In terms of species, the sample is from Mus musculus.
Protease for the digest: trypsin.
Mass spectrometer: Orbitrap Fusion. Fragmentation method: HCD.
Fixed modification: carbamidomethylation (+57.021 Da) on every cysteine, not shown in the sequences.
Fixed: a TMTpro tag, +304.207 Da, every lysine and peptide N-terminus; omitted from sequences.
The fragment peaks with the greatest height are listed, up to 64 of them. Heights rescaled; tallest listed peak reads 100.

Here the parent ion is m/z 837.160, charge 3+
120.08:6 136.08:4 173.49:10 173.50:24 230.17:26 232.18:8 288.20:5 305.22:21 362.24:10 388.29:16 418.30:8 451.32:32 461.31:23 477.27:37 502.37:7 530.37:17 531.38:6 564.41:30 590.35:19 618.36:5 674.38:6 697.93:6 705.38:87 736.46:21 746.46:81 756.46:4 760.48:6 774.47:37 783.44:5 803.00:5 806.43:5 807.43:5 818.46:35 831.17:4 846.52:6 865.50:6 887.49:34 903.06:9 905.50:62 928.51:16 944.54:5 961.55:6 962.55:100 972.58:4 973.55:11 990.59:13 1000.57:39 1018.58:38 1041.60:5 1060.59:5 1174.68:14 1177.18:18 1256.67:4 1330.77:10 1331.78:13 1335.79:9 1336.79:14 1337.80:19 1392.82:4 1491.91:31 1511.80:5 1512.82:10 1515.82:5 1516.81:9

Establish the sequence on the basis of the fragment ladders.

The precursor has m/z 837.160 and charge 3+, which gives a neutral mass of 2508.458 Da.

From a start of water plus a proton (19.018), the y ions read from the C-terminal end:
y1 451.32: +432.30 = K(+304.21)
y2 564.41: +113.09 = L/I
y4 736.46: +172.05 = a gap, perhaps D + G
y5 865.50: +129.04 = E
y6 962.55: +97.05 = P
y8 1491.91: +529.36 = a gap, perhaps K(+304.21) + P
Beyond the last y ion, up to the whole peptide (MH+): 1017.56 = an open gap

b ladder, read from the N-terminal end, beginning with a proton (1.007):
b1 362.24: +361.23 = G with the terminal +304.21
b2 477.27: +115.03 = D
b3 590.35: +113.08 = L/I
b4 705.38: +115.03 = D
b5 818.46: +113.08 = L/I
b6 905.50: +87.04 = S
b7 1018.58: +113.08 = L/I

Reading, N- to C-terminus: GDLDLSL[529.36]PE[172.05]LK (unresolved stretches are given as masses). Mass does not tell L from I, so L stands for either.

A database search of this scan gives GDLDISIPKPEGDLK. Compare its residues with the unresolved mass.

529.36 = PK(tmtpro) (calculated 529.355)
172.05 = GD (calculated 172.048)
Peptide mass: 2508.462 Da (calculated).

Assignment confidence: confident
Identified fragments: 451.32 is y1+ +K, 564.41 is y2+ +L, 736.46 is y4+ +GD, 865.50 is y5+ +E, 962.55 is y6+ +P, 697.93 is y7++ +K, 1491.91 is y8+ +P, 746.46 is y8++, 803.00 is y9++ +I, 846.52 is y10++ +S, 903.06 is y11++ +I, 362.24 is b1+ +G, 477.27 is b2+ +D, 590.35 is b3+ +L, 705.38 is b4+ +D, 818.46 is b5+ +I, 905.50 is b6+ +S, 1018.58 is b7+ +I, 774.47 is b9++ +PK, 973.55 is b13++, 944.54 is y6-H2O+, 887.49 is b6-H2O+, 1000.57 is b7-H2O+, 990.59 is a7+, 831.17 is precursor-H2O+++, 502.37 is int PK-CO, 530.37 is int PK, 756.46 is int PKPE, 928.51 is int PKPEGD, 305.22 is cleaved tag